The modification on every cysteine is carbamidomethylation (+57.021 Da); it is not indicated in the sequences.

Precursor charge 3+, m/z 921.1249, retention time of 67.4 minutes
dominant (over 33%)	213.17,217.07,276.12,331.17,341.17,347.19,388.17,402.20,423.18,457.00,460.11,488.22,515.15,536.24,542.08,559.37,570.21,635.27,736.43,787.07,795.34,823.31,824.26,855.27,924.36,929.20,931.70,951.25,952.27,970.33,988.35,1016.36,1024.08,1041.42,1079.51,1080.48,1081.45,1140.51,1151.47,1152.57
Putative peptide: TNADIYLNPQDFAFAEQSTFSLLR, high
Modified residues: none
Elemental formula: C125H185N31O40
Monoisotopic mass: 2760.3395 Da
Precursor error: +4.8 ppm
Fragment ions: b(4) 402.20, y(4) 488.22, b(5) 515.15, y(5) 635.27, y(6) 736.43, y(7) 823.31, y(16)^2 929.20, b(17)^2 970.33, y(9) 1080.48, y(10) 1151.47, y(10) isotope 1152.57

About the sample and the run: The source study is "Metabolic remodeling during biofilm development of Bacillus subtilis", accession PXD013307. The material is from Bacillus subtilis subsp. subtilis NCIB 3610 = ATCC 6051 = DSM 10. Enzyme: trypsin. The peptide ions were fragmented by HCD. Fragment m/z values are accurate only to about 0.5.